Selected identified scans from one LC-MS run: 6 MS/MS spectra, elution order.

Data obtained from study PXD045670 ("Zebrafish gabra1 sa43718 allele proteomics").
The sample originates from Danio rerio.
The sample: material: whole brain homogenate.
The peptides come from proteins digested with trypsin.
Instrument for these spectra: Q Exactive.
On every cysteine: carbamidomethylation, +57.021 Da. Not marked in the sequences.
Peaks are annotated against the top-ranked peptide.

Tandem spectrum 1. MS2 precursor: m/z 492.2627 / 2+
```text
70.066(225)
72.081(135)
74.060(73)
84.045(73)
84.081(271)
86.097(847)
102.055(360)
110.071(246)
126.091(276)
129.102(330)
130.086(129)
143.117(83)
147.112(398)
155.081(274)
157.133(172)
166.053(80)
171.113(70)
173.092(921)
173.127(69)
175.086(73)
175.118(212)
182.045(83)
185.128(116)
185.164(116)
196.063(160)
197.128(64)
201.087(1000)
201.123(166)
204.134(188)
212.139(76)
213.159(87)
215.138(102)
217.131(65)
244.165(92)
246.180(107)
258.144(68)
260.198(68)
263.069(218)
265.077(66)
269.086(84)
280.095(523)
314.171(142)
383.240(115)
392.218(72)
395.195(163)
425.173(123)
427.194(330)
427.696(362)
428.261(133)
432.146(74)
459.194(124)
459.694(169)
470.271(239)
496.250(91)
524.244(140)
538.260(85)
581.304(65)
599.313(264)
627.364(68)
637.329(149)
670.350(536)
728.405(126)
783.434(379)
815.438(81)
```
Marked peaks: 147.112: y1 | 246.180: y2 | 383.240: y3 | 470.271: y4 | 599.313: y5 | 670.350: y6 | 783.434: y7 | 392.218: y7++ | 201.087: b2 | 314.171: b3 | 129.102: y1-H2O | 130.086: y1-NH3 | 581.304: y5-H2O | 173.092: a2 | 157.133: int. LA-CO | 185.128: int. LA | 425.173: int. AESH | 72.081: Imm-V | 84.045: Imm-E-H2O | 84.081: Imm-K-NH3 | 86.097: Imm-L/I | 102.055: Imm-E | 110.071: Imm-H
Best hit: AELAESHVK
Posterior probability: 99%
Mods: none
Molecular formula: C42H70N12O15
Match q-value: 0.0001
Measured neutral mass: 982.511 Da

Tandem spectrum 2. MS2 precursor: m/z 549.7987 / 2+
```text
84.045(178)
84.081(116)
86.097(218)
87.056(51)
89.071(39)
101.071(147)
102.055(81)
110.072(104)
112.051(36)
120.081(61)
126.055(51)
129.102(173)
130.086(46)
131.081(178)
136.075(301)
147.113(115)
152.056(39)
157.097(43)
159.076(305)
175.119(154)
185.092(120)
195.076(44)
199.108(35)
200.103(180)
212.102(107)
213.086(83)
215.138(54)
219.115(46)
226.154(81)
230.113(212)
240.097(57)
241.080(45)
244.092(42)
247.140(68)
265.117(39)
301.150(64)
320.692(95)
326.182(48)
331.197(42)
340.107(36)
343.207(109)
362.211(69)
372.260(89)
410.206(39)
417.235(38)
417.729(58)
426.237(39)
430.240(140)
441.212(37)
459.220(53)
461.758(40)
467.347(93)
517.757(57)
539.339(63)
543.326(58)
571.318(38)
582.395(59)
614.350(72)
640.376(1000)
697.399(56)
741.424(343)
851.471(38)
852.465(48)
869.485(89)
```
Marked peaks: 175.119: y1 | 543.326: y5 | 640.376: y6 | 320.692: y6++ | 869.485: y9 | 159.076: b2 | 230.113: b3 | 459.220: b6 | 851.471: y9-H2O | 426.237: y9-H2O++ | 461.758: y10-H2O++ | 212.102: b3-H2O | 441.212: b6-H2O | 131.081: a2 | 301.150: int. ASAA
Best hit: ASASAAPATPVR
Posterior probability: 90%
Mods: none
Molecular formula: C46H79N15O16
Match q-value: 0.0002
Measured neutral mass: 1097.583 Da

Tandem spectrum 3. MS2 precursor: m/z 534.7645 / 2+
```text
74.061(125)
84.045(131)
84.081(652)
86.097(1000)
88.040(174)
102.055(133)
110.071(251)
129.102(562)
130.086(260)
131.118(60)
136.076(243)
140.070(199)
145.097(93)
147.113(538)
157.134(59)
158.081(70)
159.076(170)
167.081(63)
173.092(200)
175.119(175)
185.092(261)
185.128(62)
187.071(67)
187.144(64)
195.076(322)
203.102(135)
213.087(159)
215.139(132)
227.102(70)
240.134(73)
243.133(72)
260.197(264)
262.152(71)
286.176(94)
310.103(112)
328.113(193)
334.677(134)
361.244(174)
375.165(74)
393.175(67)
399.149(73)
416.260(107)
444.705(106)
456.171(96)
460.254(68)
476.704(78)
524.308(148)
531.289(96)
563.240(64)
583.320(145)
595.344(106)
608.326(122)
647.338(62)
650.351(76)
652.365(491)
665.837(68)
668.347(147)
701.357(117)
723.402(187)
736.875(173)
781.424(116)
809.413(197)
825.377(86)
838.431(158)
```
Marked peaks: 147.113: y1 | 260.197: y2 | 361.244: y3 | 524.308: y4 | 595.344: y5 | 652.365: y6 | 723.402: y7 | 838.431: y8 | 129.102: y1-H2O | 130.086: y1-NH3 | 213.087: b2-H2O | 328.113: b3-H2O | 399.149: b4-H2O | 456.171: b5-H2O | 102.055: a1 | 203.102: a2 | 159.076: int. DA-CO | 187.071: int. DA | 187.144: int. TL-CO | 215.139: int. TL | 393.175: int. GAYT | 74.061: Imm-T | 84.045: Imm-E-H2O | 84.081: Imm-K-NH3 | 86.097: Imm-L/I | 88.040: Imm-D | 136.076: Imm-Y
Best hit: ETDAGAYTLK
Posterior probability: 99%
Mods: none
Molecular formula: C46H73N11O18
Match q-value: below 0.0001
Measured neutral mass: 1067.514 Da
Likely interfering peptide: TALIHDGLAR [z=2] - 173.092: b2 | 175.119: y1 | 286.176: b3 | 416.260: y4 | 531.289: y5 | 668.347: y6

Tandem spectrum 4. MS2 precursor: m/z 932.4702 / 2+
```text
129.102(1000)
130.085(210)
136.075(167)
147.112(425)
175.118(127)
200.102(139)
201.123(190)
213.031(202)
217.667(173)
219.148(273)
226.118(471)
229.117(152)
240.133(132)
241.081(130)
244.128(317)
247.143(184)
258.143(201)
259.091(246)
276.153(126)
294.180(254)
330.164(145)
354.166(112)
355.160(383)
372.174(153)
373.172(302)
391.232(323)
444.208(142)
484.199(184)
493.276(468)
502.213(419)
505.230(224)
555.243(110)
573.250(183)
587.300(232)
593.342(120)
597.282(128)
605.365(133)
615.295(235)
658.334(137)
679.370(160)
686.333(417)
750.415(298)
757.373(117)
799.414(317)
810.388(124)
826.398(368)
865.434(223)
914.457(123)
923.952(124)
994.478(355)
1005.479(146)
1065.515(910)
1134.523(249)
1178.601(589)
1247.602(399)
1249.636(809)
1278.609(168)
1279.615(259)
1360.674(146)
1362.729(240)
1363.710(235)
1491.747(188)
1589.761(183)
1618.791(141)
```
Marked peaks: 147.112: y1 | 294.180: y2 | 493.276: y4 | 679.370: y6 | 750.415: y7 | 865.434: y8 | 994.478: y9 | 1065.515: y10 | 1178.601: y11 | 1249.636: y12 | 1362.729: y13 | 244.128: b2 | 373.172: b3 | 502.213: b4 | 615.295: b5 | 686.333: b6 | 799.414: b7 | 129.102: y1-H2O | 130.085: y1-NH3 | 226.118: b2-H2O | 355.160: b3-H2O | 484.199: b4-H2O | 597.282: b5-H2O | 587.300: a5 | 658.334: a6 | 923.952: parent-NH3++ | 200.102: int. AQ | 240.133: int. KE-H2O | 241.081: int. EE-H2O | 258.143: int. KE | 259.091: int. EE | 354.166: int. EEI-H2O | 372.174: int. EEI
Best hit: DKEEIAIAEDASVAQFK
Posterior probability: 99%
Mods: none
Molecular formula: C81H130N20O30
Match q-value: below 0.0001
Measured neutral mass: 1862.926 Da

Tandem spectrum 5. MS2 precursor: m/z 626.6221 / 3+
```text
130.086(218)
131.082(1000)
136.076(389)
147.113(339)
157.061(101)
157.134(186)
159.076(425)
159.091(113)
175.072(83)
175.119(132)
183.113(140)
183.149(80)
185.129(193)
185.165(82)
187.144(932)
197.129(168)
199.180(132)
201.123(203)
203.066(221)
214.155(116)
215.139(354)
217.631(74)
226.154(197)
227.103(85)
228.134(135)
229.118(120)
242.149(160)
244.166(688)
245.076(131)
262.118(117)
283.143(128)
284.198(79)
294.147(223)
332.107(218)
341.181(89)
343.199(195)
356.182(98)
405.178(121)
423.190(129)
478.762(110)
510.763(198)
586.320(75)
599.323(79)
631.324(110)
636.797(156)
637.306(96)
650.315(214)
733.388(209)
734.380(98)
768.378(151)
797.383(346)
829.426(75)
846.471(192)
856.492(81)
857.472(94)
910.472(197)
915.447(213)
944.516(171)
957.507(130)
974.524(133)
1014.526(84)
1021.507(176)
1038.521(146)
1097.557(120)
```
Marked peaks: 147.113: y1 | 244.166: y2 | 631.324: y5 | 768.378: y6 | 915.447: y7 | 159.076: b2 | 130.086: y1-NH3 | 226.154: y2-H2O | 1097.557: y9-CH4SO | 636.797: y10-NH3++ | 131.082: a2 | 332.107: int. SDE | 159.091: Imm-W
Best hit: SASDEVQM(+15.99)VFHNSWPK
Posterior probability: 90%
Mods: oxidation on M8
Molecular formula: C82H120N22O27S
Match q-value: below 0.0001
Measured neutral mass: 1876.844 Da

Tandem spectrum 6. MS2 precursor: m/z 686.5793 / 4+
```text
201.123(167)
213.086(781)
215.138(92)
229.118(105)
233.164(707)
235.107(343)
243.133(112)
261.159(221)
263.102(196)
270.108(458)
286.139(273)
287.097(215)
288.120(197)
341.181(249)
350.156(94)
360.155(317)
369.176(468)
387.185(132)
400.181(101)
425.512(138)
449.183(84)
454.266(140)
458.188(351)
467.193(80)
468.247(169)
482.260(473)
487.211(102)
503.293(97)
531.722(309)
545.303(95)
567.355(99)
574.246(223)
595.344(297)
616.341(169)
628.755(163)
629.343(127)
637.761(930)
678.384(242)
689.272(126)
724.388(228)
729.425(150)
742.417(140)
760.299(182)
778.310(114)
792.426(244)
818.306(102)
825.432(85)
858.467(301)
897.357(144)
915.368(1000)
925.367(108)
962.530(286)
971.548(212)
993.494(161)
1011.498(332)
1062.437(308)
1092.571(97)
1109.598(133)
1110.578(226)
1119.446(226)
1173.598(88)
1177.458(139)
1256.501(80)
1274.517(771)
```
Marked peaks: 350.156: y3 | 487.211: y4 | 574.246: y5 | 689.272: y6 | 818.306: y7 | 915.368: y8 | 458.188: y8++ | 1062.437: y9 | 531.722: y9++ | 1177.458: y10 | 1274.517: y11 | 637.761: y11++ | 425.512: y11+++ | 261.159: b2 | 742.417: b7 | 897.357: y8-H2O | 449.183: y8-H2O++ | 1256.501: y11-H2O | 628.755: y11-H2O++ | 233.164: a2 | 270.108: int. PGD | 286.139: int. GEV | 288.120: int. ETG | 360.155: int. PDF | 369.176: int. PGDV | 387.185: int. TGEV | 482.260: int. PGDVI | 595.344: int. PGDVIL
Best hit: LFPGDVILETGEVVPDFPEDSHGHH
Posterior probability: 90%
Mods: none
Molecular formula: C124H179N31O40
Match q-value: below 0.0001
Measured neutral mass: 2742.288 Da